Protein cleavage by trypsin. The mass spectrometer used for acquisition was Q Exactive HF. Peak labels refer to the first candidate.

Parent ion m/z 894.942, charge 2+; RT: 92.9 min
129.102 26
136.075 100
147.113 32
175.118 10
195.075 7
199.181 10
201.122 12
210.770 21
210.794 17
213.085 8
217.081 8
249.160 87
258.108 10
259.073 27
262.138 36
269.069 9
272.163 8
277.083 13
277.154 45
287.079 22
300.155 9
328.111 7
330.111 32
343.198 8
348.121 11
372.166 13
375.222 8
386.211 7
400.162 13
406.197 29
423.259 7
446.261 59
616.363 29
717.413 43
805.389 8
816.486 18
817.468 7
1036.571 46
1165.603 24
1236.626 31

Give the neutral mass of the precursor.
1787.869 Da, i.e. (m/z − 1.00728) × 2.

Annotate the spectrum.
147.113: y1 | 262.138: y2 | 375.222: y3 | 446.261: y4 | 616.363: y6 | 717.413: y7 | 816.486: y8 | 1036.571: y10 | 1165.603: y11 | 1236.626: y12 | 277.154: b2 | 406.197: b3 | 129.102: y1-H2O | 249.160: a2 | 201.122: internal-VT | 258.108: internal-AEG | 259.073: internal-EM[Oxidation]-H2O | 272.163: internal-TGI | 277.083: internal-EM[Oxidation] | 300.155: internal-ALD | 330.111: internal-EM[Oxidation]A-H2O | 343.198: internal-TGIA | 348.121: internal-EM[Oxidation]A | 136.075: imm Y

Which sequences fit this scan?
YLEM[Oxidation]AEGYVTGIALDK
Estimated probability: 0.99
Other candidates: none

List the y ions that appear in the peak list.
y1, y2, y3, y4, y6, y7, y8, y10, y11 and y12.

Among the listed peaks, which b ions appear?
b2 and b3.

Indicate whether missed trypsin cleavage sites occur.
No missed sites.

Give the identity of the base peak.
It is imm Y at m/z 136.075: the immonium ion of tyrosine.